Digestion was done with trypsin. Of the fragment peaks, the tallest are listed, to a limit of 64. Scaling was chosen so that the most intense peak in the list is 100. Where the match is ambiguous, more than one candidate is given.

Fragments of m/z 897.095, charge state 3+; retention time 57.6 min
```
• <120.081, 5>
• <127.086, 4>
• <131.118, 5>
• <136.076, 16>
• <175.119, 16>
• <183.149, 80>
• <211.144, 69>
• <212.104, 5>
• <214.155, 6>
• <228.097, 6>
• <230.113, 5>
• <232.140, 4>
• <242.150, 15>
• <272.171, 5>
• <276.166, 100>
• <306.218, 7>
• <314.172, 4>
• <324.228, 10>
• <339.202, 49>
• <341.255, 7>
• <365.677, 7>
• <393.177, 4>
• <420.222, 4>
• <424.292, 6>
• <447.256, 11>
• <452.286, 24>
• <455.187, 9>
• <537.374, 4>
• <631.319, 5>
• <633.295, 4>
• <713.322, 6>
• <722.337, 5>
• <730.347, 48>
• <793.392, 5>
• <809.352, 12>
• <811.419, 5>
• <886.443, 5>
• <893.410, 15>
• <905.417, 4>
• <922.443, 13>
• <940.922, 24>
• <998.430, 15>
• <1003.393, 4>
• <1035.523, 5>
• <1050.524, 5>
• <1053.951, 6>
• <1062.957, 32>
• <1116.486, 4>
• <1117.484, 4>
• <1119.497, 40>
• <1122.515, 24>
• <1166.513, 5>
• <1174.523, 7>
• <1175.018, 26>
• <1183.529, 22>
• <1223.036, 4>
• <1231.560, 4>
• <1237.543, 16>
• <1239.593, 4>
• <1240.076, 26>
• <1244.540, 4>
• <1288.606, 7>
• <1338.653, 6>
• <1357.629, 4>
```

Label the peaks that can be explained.
136.08 immonium Y; 175.12 y(1); 183.15 a(2); 211.14 b(2); 212.10 int PN; 214.16 int LQ-CO; 230.11 int TQ; 242.15 int LQ; 276.17 y(2); 306.22 b(3)-H2O; 324.23 b(3); 339.20 int PLQ; 365.68 y(6)²⁺; 393.18 int TQY; 424.29 a(4); 452.29 b(4); 455.19 int PNQD; 633.30 y(5); 713.32 y(6)-NH3; 730.35 y(6); 893.41 y(7); 940.92 y(16)²⁺; 998.43 y(17)²⁺; 1053.95 y(18)-H2O²⁺; 1062.96 y(18)²⁺; 1119.50 y(19)²⁺; 1122.52 y(9); 1174.52 y(20)-H2O²⁺; 1175.02 y(20)-NH3²⁺; 1183.53 y(20)²⁺; 1231.56 y(21)-NH3²⁺; 1237.54 y(10); 1240.08 y(21)²⁺; 1288.61 y(22)²⁺

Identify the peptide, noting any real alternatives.
LPLQIEDATRAEDDTQYPNQDTR
How sure: 0.99

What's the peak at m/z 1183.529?
m/z 1183.529: y(20)²⁺, the last 20 residues (QIEDATRAEDDTQYPNQDTR), charge 2+.

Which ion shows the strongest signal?
The signal at m/z 276.166 corresponds to y(2), namely the last 2 residues (TR), charge 1+.

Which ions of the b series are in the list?
b2, b3 and b4.

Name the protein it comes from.
aspartate--tRNA ligase (PTSG_04498, F2U8R0, Salpingoeca rosetta), residues 191 to 213.